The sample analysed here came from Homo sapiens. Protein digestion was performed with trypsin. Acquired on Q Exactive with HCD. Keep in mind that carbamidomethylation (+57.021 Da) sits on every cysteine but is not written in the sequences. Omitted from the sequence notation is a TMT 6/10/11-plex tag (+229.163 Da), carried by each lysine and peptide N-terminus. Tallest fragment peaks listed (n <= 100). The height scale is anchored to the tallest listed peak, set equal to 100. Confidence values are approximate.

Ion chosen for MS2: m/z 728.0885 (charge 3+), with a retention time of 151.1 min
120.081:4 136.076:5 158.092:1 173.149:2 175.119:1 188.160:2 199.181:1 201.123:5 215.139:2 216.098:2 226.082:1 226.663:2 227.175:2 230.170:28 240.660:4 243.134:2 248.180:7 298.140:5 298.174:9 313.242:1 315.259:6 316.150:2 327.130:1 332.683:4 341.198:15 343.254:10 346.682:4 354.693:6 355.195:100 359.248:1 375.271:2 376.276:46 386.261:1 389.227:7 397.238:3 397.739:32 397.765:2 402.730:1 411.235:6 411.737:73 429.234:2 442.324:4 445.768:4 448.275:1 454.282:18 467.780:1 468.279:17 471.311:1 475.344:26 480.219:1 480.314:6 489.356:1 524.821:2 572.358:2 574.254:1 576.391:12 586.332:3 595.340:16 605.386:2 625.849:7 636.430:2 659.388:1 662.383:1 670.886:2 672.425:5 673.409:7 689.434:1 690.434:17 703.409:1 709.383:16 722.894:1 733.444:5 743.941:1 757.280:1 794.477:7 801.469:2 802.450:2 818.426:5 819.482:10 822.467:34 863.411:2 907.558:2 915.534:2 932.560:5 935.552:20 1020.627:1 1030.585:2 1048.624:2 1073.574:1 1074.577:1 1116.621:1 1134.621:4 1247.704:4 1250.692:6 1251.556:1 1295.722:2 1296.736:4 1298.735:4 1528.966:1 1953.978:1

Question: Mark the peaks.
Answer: 376.276 y1 +K, 475.344 y2 +V, 576.391 y3 +T, 690.434 y4 +N, 819.482 y5 +E, 932.560 y6 +L, 1134.621 y8 +SD, 1247.704 y9 +I, 343.254 b1 +L, 480.314 b2 +H, 240.660 b2^2, 595.340 b3 +D, 298.174 b3^2, 709.383 b4 +N, 355.195 b4^2, 822.467 b5 +L, 411.737 b5^2, 935.552 b6 +I, 468.279 b6^2, 524.821 b7^2 +I, 1250.692 b9 +SD, 625.849 b9^2, 359.248 y1-NH3, 672.425 y4-H2O, 673.409 y4-NH3, 801.469 y5-H2O, 802.450 y5-NH3, 915.534 y6-NH3, 346.682 b4-NH3^2, 402.730 b5-H2O^2, 315.259 a1, 794.477 a5, 907.558 a6, 199.181 internal LI-CO, 201.123 internal IS, 215.139 internal LE-CO, 216.098 internal NT, 227.175 internal LI, 243.134 internal LE, 298.140 internal ISD-H2O, 316.150 internal ISD, 429.234 internal IISD, 480.219 internal HDNL, 230.170 cleaved tag

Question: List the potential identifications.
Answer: LHDNLIISDLENTVK (prob. 99%)

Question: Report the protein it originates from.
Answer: Cytospin-A (SPECC1L, Q69YQ0), residues 705 to 719.

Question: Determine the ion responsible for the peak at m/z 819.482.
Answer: m/z 819.482 represents y5, namely the last 5 residues (ENTVK), charge 1+.